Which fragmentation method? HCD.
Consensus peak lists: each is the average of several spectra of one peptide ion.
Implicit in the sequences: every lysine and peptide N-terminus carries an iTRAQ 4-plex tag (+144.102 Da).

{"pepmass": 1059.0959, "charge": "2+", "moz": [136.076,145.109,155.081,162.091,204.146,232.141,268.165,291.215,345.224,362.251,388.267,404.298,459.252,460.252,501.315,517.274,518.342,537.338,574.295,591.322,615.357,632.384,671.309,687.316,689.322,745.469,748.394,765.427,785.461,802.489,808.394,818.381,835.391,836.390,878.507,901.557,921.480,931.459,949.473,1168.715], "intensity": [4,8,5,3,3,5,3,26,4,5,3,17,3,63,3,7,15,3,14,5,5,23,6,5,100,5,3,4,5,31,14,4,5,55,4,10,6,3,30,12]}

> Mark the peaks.
291.215 -> y(1) +K, 404.298 -> y(2) +L, 518.342 -> y(3) +N, 632.384 -> y(4) +N, 745.469 -> y(5) +L, 802.489 -> y(6) +G, 901.557 -> y(7) +V, 1168.715 -> y(10) +PGL, 232.141 -> b(1) +S, 345.224 -> b(2) +L, 460.252 -> b(3) +D, 517.274 -> b(4) +G, 574.295 -> b(5) +G, 689.322 -> b(6) +D, 836.390 -> b(7) +F, 949.473 -> b(8) +L, 501.315 -> y(3)-17, 615.357 -> y(4)-17, 785.461 -> y(6)-17, 671.309 -> b(6)-18, 818.381 -> b(7)-18, 931.459 -> b(8)-18, 204.146 -> a(1), 808.394 -> a(7), 921.480 -> a(8), 155.081 -> int PG, 268.165 -> int LPG, 537.338 -> int PGLVGL, 145.109 -> tag ion

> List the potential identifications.
1. SLDGGDFLPGLVGLNNLK	almost certain

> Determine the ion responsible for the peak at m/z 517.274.
The ion b(4) accounts for m/z 517.274: the first 4 residues (SLDG), charge 1+.

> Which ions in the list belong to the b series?
b1, b2, b3, b4, b5, b6, b7 and b8.